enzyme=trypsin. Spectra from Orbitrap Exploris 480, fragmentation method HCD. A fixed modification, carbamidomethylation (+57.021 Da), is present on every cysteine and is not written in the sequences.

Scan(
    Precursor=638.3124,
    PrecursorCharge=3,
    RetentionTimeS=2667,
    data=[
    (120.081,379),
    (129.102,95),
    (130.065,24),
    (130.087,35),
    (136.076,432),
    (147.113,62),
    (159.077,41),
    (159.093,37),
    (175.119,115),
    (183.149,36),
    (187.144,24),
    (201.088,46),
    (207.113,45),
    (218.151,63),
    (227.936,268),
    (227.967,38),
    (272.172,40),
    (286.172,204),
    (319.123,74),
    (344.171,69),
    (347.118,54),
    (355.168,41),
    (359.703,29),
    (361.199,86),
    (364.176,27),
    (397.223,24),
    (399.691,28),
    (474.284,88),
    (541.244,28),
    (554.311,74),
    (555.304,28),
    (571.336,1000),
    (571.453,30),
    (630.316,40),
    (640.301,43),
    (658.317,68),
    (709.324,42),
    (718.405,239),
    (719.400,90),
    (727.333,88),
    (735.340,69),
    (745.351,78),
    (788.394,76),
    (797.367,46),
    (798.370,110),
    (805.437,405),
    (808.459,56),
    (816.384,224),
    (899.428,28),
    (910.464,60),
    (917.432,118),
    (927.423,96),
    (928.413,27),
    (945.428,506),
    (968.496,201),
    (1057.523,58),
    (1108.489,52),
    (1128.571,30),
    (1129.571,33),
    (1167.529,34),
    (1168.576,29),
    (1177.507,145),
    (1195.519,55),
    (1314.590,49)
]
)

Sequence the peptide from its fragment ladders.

Neutral mass 1911.915 Da (precursor m/z 638.3124, 3+).

y ions: C-terminus first, starting mass water plus a proton (19.018):
y1 175.119: +156.101 = R
y2 361.199: +186.080 = W
y3 474.284: +113.085 = L/I
y4 571.336: +97.052 = P
y5 718.405: +147.069 = F
y6 805.437: +87.032 = S
y7 968.496: +163.059 = Y
y9 1168.576: +200.080 = possibly A + E
From the last y ion up to MH+: 744.35 = a stretch of undetermined residues

b ladder, starting at 1.007 for a proton, read from the N-terminus:
b(n) 658.317: +657.310 = a stretch of undetermined residues
b(n) 745.351: +87.034 = S
b(n) 816.384: +71.033 = A
b(n) 945.428: +129.044 = E
b(n) 1108.489: +163.061 = Y
b(n) 1195.519: +87.030 = S

These steps get as far as <gap 657.310>SAEYSFPLWR, leaving the gaps open. Leu and Ile weigh the same, so both are written L.

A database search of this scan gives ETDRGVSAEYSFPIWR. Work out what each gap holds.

- ETDRGV: calculated 657.308, observed 657.310
Peptide mass: 1911.912 Da (calculated).

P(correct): 0.99
Identified fragments: 175.119: y1, 361.199: y2, 474.284: y3, 571.336: y4, 286.172: y4(2+), 718.405: y5, 359.703: y5(2+), 805.437: y6, 968.496: y7, 1168.576: y9, 658.317: b6, 745.351: b7, 816.384: b8, 945.428: b9, 1108.489: b10, 1195.519: b11, 344.171: y2-NH3, 554.311: y4-NH3, 640.301: b6-H2O, 727.333: b7-H2O, 364.176: b7-H2O(2+), 798.370: b8-H2O, 399.691: b8-H2O(2+), 927.423: b9-H2O, 1177.507: b11-H2O, 788.394: a8, 917.432: a9, 1167.529: a11, 159.077: internal-SA, 201.088: internal-AE, 397.223: internal-PIW, 120.081: imm F, 136.076: imm Y, 159.093: imm W